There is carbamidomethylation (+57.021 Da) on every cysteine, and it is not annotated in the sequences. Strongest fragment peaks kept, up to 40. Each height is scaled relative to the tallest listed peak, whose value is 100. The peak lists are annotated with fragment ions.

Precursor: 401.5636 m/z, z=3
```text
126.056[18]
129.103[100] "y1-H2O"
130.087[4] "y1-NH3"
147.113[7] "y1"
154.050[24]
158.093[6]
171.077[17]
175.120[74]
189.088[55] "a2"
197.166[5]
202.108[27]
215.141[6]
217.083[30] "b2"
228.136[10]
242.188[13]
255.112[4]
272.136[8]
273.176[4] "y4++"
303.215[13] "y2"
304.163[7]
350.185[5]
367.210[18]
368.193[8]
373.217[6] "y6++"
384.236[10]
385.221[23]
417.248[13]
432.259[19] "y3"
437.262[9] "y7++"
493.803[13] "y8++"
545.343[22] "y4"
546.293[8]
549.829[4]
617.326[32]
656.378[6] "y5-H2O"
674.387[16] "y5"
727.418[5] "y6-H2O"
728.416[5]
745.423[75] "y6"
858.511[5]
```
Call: SELKAELERK
Confidence in the match: 99%
Monoisotopic mass: 1201.6667 Da | Precursor mass error: +1.9 ppm | Intensity explained: 52% | Bond coverage: 8 of 9 | Protein: Cytoplasmic dynein 1 intermediate chain 2 (DYNC1I2, Q13409) | Taxon: Homo sapiens | Neutral mass: 1201.669 Da

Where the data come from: In terms of species, the sample is from Homo sapiens. The protein sample was treated with trypsin for digestion. The data were collected using HCD fragmentation.